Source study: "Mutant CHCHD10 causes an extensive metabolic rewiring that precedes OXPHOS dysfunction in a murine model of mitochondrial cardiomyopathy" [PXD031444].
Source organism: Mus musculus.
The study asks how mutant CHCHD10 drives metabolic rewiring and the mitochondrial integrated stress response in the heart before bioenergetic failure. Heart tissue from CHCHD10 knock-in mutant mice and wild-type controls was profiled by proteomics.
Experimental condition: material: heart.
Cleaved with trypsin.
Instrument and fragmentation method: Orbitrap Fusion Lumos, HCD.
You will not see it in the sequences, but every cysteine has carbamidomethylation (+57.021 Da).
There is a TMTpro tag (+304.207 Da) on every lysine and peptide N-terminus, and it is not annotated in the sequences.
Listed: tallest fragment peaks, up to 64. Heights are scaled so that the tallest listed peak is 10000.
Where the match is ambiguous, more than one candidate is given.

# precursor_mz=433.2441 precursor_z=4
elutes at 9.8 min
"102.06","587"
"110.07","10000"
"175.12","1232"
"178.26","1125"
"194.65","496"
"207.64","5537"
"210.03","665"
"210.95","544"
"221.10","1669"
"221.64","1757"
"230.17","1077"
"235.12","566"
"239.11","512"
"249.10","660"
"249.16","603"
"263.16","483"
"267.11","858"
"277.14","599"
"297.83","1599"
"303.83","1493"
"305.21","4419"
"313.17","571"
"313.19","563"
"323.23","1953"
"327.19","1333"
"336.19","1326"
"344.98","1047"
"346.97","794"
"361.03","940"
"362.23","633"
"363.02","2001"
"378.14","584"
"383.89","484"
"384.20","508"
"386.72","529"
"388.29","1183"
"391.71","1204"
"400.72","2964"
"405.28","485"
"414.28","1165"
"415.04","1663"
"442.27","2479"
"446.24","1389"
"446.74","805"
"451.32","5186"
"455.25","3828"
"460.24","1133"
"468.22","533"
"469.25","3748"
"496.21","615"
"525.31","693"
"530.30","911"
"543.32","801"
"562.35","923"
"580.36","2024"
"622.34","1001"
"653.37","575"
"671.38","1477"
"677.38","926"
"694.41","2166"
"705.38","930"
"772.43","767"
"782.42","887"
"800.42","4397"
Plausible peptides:
- HTQEHVNEK | 0.99
Share of listed intensity explained: 59% | Cleavages seen: 8 of 8 | From protein: Calpastatin (Cast, P51125)
Fragment annotation:
102.06  Imm-E
110.07  Imm-H
221.64  b1(2+)
239.11  internal-EH-28
249.10  internal-EH-18
263.16  b2-18(2+)
267.11  internal-EH
305.21  tag ion
313.17  b5(3+)
327.19  b3-18(2+)
336.19  b3(2+)
384.20  b7(3+)
391.71  b4-18(2+)
400.72  b4(2+)
414.28  a1
442.27  b1
451.32  y1
460.24  b5-18(2+)
469.25  b5(2+)
496.21  internal-TQEH
525.31  b2-18
543.32  b2
562.35  y2-18
580.36  y2
653.37  b3-18
671.38  b3
677.38  y3-17
694.41  y3
772.43  a4
782.42  b4-18
800.42  b4